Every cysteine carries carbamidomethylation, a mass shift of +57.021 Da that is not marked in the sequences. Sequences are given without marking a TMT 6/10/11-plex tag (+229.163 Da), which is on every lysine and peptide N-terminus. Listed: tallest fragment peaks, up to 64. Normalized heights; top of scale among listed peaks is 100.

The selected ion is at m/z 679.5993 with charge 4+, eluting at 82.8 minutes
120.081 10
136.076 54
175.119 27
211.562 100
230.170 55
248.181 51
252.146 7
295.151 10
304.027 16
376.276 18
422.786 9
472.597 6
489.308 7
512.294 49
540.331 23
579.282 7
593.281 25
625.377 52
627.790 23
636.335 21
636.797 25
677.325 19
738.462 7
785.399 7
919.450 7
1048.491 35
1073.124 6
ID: WGYPGEEHSVLTGDGYILSIHR, very likely
Formula: C121[13C]4H184N31[15N]O36 | Calculated mass: 2714.3656 Da | Explained intensity: 60% | Bond coverage: 9 of 21 | Residues whose order the peaks leave open: W1-Y3, P4-E6, V10-Y16, S19-H21
Peak annotations:
* 230.170 = intact tag
* 136.076 = immonium Y
* 625.377 = y5
* 512.294 = y4
* 1048.491 = b7
* 175.119 = y1
* 593.281 = b8++
* 636.797 = b9++
* 627.790 = b9-H2O++
* 636.335 = b3
* 677.325 = b10-H2O++
* 295.151 = y2-NH3
* 738.462 = y6
* 919.450 = b6

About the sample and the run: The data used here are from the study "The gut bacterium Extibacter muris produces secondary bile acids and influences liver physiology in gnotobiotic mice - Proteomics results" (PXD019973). Species: Mus musculus. Sample details: material: liver. The digest was prepared with trypsin. The spectra were recorded on Q Exactive HF.